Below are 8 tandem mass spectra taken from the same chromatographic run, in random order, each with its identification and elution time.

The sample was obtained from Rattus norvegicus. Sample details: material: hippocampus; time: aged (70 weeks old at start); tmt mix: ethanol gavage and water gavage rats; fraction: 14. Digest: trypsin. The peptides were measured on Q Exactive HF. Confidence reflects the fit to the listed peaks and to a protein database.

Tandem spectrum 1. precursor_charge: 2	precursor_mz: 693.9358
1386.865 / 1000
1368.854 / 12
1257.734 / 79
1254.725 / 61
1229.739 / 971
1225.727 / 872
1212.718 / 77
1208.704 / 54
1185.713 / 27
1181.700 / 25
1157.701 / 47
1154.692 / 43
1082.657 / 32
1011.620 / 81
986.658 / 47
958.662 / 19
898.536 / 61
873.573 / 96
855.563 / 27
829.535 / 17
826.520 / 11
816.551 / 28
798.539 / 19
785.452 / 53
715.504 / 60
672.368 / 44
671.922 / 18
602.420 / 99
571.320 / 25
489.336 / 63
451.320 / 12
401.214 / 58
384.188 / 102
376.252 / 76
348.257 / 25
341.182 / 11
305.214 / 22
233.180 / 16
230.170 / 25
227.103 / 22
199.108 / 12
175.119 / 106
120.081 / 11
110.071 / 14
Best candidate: [TMTpro]-ALLITGIPER (99%)
Fragment matches: y1 = 175.119, y3 = 401.214, y5 = 571.320, y6 = 672.368, y7 = 785.452, y8 = 898.536, y9 = 1011.620, b1 = 376.252, b2 = 489.336, b3 = 602.420, b4 = 715.504, b5 = 816.551, b6 = 873.573, b7 = 986.658, y3-NH3 = 384.188, b5-H2O = 798.539, b6-H2O = 855.563, a1 = 348.257, a7 = 958.662, prec = 1386.865, intact tag = 305.214
RT: 75.7 min

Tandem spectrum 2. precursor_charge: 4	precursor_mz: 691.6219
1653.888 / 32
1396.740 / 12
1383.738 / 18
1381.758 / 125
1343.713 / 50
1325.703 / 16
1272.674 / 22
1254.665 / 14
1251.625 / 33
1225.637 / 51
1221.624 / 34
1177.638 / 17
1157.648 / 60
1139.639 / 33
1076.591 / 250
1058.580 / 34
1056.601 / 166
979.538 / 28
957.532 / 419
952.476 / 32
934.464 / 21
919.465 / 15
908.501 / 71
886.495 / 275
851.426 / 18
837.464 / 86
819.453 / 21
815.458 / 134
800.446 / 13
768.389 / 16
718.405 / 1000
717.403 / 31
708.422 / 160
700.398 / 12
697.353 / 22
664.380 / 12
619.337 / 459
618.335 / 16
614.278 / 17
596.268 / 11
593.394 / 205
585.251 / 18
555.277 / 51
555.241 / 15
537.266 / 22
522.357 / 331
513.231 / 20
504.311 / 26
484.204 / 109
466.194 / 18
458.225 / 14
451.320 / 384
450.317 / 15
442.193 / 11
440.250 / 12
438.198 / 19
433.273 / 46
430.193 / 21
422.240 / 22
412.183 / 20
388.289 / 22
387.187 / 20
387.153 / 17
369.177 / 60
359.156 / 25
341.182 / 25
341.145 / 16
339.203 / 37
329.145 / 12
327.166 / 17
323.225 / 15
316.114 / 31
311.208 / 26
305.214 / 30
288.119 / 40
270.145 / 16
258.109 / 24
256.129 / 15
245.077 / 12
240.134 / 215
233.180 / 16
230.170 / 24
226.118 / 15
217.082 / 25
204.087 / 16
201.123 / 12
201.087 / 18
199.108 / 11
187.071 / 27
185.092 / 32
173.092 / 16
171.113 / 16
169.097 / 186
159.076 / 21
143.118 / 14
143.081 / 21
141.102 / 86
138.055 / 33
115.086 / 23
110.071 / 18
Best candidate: [TMTpro]-QADVPAAVTDAAATTPAAEDAAK[TMTpro] (99%)
Fragment matches: y1 = 451.320, y2 = 522.357, y3 = 593.394, y4 = 708.422, y5 = 837.464, y6 = 908.501, y7 = 979.538, y8 = 1076.591, y9 = 1177.638, b1 = 433.273, b2 = 504.311, b3 = 619.337, b4 = 718.405, b5 = 815.458, b6 = 886.495, b7 = 957.532, b8 = 1056.601, b9 = 1157.648, b10 = 1272.674, b11 = 1343.713, y5-H2O = 819.453, y8-H2O = 1058.580, b4-H2O = 700.398, b9-H2O = 1139.639, b10-H2O = 1254.665, b11-H2O = 1325.703, b12-H2O = 1396.740, AA-CO internal = 115.086, PA-CO internal = 141.102, AA internal = 143.081, AV-CO internal = 143.118, AD-CO internal = 159.076, PA internal = 169.097, AV internal = 171.113, AT internal = 173.092, AD internal = 187.071, TP internal = 199.108, AE internal = 201.087, VT internal = 201.123, TD internal = 217.082, PAA internal = 240.134, ED internal = 245.077, DAA internal = 258.109, TPA internal = 270.145, TDA internal = 288.119, AED internal = 316.114, DAAA internal = 329.145, VPAA internal = 339.203, TPAA internal = 341.182, TDAA internal = 359.156, PAAE internal = 369.177, AAED internal = 387.153, AVTD internal = 387.187, PAAVT internal = 440.250, PAAED internal = 484.204, PAAEDA internal = 555.241, PAAVTD internal = 555.277, intact tag = 305.214
RT: 64.9 min

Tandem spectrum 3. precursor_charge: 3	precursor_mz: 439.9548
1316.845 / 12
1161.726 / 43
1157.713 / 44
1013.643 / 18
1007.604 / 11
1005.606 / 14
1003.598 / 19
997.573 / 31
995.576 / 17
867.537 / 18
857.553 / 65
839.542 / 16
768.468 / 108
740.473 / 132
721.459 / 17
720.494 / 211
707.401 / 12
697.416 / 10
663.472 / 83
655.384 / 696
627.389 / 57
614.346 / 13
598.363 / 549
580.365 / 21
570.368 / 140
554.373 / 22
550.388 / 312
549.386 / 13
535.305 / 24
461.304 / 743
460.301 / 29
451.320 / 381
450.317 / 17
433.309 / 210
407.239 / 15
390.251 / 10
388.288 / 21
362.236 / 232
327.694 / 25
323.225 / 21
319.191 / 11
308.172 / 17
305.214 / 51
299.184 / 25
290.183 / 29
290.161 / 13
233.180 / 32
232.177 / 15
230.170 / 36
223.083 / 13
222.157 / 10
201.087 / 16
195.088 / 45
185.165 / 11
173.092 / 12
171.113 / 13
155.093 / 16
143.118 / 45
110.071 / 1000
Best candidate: [TMTpro]-GVHGLVK[TMTpro] (99%)
Fragment matches: y1 = 451.320, y2 = 550.388, y3 = 663.472, y4 = 720.494, y5 = 857.553, b1 = 362.236, b2 = 461.304, b3 = 598.363, b4 = 655.384, b5 = 768.468, b6 = 867.537, b4-H2O(2+) = 319.191, a2 = 433.309, a3 = 570.368, a4 = 627.389, a5 = 740.473, a6 = 839.542, GL-CO internal = 143.118, GL internal = 171.113, HG internal = 195.088, HGL internal = 308.172, VHGL internal = 407.239, imm. H = 110.071, intact tag = 305.214
RT: 35.9 min

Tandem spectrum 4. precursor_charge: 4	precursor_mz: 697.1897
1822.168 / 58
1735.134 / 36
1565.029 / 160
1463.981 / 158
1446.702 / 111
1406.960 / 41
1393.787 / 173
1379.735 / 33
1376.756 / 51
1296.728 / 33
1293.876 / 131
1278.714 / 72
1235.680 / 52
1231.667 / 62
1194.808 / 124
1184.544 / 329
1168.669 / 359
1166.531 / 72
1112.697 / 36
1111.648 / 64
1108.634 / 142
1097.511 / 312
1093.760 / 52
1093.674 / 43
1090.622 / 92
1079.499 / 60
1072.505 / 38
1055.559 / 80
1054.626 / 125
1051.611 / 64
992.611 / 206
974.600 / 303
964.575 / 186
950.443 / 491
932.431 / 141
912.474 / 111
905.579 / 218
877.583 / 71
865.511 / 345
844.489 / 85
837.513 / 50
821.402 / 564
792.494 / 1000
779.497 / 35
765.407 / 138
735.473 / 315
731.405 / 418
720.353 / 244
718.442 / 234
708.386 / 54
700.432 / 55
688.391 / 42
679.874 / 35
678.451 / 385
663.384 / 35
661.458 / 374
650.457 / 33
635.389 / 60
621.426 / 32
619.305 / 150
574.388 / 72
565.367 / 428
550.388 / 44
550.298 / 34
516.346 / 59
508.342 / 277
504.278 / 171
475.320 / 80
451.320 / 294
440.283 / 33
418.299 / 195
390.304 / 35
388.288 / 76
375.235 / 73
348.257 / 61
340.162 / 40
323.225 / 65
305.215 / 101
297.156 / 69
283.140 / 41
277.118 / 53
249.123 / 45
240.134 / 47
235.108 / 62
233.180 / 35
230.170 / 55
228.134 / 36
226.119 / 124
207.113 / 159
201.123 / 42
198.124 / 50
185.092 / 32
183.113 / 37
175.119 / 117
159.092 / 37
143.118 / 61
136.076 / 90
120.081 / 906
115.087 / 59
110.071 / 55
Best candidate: [TMTpro]-GLVSGFVSGITGIVTK[TMTpro]PIK[TMTpro] (95%)
Fragment matches: y1 = 451.320, y3 = 661.458, y4 = 1093.760, y5 = 1194.808, y6 = 1293.876, y7 = 1406.960, y8 = 1463.981, y9 = 1565.029, y11 = 1735.134, y12 = 1822.168, b2 = 475.320, b3 = 574.388, b5 = 718.442, b6 = 865.511, b7 = 964.575, b8 = 1051.611, b9 = 1108.634, b5-H2O = 700.432, b9-H2O = 1090.622, b16-NH3(2+) = 1054.626, a6 = 837.513, imm. F = 120.081, intact tag = 305.215
RT: 95.2 min

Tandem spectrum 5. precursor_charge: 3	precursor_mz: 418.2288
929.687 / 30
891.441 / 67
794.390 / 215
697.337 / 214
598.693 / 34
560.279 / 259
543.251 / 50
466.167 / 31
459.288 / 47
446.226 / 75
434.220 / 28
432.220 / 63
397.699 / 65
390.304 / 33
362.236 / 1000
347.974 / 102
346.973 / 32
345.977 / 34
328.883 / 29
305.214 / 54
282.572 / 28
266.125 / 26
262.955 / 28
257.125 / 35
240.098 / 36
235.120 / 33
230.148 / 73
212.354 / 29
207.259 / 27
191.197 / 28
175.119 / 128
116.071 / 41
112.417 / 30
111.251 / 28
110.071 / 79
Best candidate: [TMTpro]-GPPHQQER (99%)
Fragment matches: y1 = 175.119, y3 = 432.220, y4 = 560.279, y5 = 697.337, y6 = 794.390, y6(2+) = 397.699, y7 = 891.441, y7(2+) = 446.226, b1 = 362.236, b2 = 459.288, y4-NH3 = 543.251, PH internal = 235.120, QQ internal = 257.125, HQ internal = 266.125, imm. H = 110.071, intact tag = 305.214
RT: 18.4 min

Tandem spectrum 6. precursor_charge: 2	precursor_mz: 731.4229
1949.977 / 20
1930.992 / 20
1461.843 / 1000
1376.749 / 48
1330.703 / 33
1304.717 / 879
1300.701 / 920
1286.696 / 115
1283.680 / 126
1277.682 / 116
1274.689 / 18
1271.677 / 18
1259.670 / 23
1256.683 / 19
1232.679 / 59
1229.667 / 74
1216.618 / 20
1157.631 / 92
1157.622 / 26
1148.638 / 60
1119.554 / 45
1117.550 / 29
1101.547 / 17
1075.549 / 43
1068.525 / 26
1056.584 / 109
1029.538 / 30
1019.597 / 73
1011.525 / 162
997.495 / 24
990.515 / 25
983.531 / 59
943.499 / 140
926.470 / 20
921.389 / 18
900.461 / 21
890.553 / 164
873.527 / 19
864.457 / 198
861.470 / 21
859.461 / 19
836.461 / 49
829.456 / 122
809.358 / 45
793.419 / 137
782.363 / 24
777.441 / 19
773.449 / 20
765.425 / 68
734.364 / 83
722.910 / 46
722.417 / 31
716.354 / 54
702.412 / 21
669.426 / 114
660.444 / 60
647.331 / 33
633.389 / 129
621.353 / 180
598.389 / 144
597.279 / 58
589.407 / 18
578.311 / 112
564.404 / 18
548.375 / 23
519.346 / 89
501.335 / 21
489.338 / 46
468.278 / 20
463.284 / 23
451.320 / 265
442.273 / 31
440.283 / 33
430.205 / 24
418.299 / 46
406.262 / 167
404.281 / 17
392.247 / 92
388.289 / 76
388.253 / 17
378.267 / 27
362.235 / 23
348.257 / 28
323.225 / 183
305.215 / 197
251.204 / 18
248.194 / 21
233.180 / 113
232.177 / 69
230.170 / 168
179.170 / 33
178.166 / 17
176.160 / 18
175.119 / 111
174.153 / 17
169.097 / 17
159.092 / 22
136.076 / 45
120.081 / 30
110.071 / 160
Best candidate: [TMTpro]-TLNC[Carbamidomethyl]AFK[TMTpro] (99%)
Fragment matches: y1 = 451.320, y2 = 598.389, y3 = 669.426, y4 = 829.456, y5 = 943.499, y6 = 1056.584, b1 = 406.262, b2 = 519.346, b3 = 633.389, b4 = 793.419, b5 = 864.457, b6 = 1011.525, y5-NH3 = 926.470, b2-H2O = 501.335, a1 = 378.267, a4 = 765.425, a5 = 836.461, a6 = 983.531, prec-H2O(2+) = 722.417, prec-NH3(2+) = 722.910, prec = 1461.843, imm. F = 120.081, intact tag = 305.215
RT: 54.1 min

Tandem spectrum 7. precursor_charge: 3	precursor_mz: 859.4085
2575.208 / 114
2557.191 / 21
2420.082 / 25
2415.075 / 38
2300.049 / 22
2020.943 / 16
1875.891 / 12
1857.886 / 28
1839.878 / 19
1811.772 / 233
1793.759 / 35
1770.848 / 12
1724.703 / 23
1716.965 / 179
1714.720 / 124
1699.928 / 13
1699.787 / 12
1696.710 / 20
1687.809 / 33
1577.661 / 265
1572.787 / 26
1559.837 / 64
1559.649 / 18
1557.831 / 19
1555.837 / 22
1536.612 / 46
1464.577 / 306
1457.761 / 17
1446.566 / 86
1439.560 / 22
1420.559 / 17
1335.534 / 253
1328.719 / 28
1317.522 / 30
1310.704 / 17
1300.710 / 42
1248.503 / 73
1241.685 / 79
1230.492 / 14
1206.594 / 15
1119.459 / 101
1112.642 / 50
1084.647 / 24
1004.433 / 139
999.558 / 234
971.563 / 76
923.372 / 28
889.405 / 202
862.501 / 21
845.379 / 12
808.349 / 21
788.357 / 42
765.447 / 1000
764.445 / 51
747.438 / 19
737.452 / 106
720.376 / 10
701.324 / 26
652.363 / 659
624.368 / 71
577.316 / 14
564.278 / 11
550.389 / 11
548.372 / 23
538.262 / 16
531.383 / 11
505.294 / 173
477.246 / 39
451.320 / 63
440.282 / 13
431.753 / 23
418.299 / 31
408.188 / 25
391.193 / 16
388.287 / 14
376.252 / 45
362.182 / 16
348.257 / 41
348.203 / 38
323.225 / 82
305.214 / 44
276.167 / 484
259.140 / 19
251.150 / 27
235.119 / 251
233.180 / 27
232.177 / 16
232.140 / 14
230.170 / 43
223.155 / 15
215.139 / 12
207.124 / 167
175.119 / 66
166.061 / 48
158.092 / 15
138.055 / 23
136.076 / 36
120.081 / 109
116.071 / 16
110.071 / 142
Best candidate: [TMTpro]-AEFIPHLESEDDTSYFDTR (99%)
Fragment matches: y1 = 175.119, y2 = 276.167, y3 = 391.193, y4 = 538.262, y5 = 701.324, y6 = 788.357, y7 = 889.405, y8 = 1004.433, y9 = 1119.459, y10 = 1248.503, y11 = 1335.534, y12 = 1464.577, y13 = 1577.661, y14 = 1714.720, y15 = 1811.772, b1 = 376.252, b2 = 505.294, b3 = 652.363, b4 = 765.447, b5 = 862.501, b6 = 999.558, b7 = 1112.642, b8 = 1241.685, b9 = 1328.719, b10 = 1457.761, b11 = 1572.787, b12 = 1687.809, b14 = 1875.891, y1-NH3 = 158.092, y2-NH3 = 259.140, y10-H2O = 1230.492, y11-H2O = 1317.522, y12-H2O = 1446.566, y13-H2O = 1559.649, y14-H2O = 1696.710, y15-H2O = 1793.759, b4-H2O = 747.438, b9-H2O = 1310.704, b10-H2O(2+) = 720.376, b13-H2O = 1770.848, b14-H2O = 1857.886, b15-H2O = 2020.943, a1 = 348.257, a3 = 624.368, a4 = 737.452, a6 = 971.563, a7 = 1084.647, PH-CO internal = 207.124, HL-CO internal = 223.155, PH internal = 235.119, HL internal = 251.150, IPH internal = 348.203, PHLE internal = 477.246, PHLES internal = 564.278, imm. H = 110.071, imm. F = 120.081, imm. Y = 136.076, intact tag = 305.214
RT: 75.4 min

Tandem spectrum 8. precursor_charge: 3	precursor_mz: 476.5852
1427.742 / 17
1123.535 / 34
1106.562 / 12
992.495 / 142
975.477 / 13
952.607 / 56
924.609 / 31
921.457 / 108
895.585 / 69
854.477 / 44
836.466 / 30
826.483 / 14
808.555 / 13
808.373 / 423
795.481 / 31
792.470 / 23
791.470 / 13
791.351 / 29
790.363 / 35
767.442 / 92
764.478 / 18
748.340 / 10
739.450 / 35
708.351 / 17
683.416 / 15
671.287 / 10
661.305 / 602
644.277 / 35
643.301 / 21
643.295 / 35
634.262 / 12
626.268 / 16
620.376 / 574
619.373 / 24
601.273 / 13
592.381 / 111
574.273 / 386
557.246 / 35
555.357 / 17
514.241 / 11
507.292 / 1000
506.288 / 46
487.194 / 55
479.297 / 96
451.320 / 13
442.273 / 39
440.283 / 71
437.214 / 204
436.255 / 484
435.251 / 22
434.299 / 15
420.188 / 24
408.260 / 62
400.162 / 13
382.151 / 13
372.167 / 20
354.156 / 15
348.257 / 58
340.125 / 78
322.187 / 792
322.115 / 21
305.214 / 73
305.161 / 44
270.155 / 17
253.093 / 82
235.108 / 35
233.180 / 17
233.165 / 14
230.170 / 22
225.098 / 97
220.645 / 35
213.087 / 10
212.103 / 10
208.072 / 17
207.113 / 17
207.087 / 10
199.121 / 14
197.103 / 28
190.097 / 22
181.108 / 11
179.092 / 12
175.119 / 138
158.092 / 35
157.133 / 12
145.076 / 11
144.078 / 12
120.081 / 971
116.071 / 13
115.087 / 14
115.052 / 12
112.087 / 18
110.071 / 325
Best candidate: [TMTpro]-MALFSHDFR (99%)
Fragment matches: y1 = 175.119, y2 = 322.187, y3 = 437.214, y4 = 574.273, y5 = 661.305, y6 = 808.373, y7 = 921.457, y8 = 992.495, b1 = 436.255, b2 = 507.292, b3 = 620.376, b4 = 767.442, b5 = 854.477, b7 = 1106.562, y1-NH3 = 158.092, y2-NH3 = 305.161, y3-NH3 = 420.188, y4-NH3 = 557.246, y5-H2O = 643.295, y5-NH3 = 644.277, y6-H2O = 790.363, y6-NH3 = 791.351, y8-NH3 = 975.477, b5-H2O = 836.466, a1 = 408.260, a2 = 479.297, a3 = 592.381, a4 = 739.450, a5 = 826.483, prec = 1427.742, SH-CO internal = 197.103, SH-H2O internal = 207.087, FS-CO internal = 207.113, SH internal = 225.098, FS internal = 235.108, HD internal = 253.093, SHD-H2O internal = 322.115, SHD internal = 340.125, FSH-H2O internal = 354.156, FSH internal = 372.167, HDF internal = 400.162, FSHD internal = 487.194, imm. H = 110.071, imm. R-NH3 = 112.087, imm. F = 120.081, intact tag = 305.214
RT: 60.4 min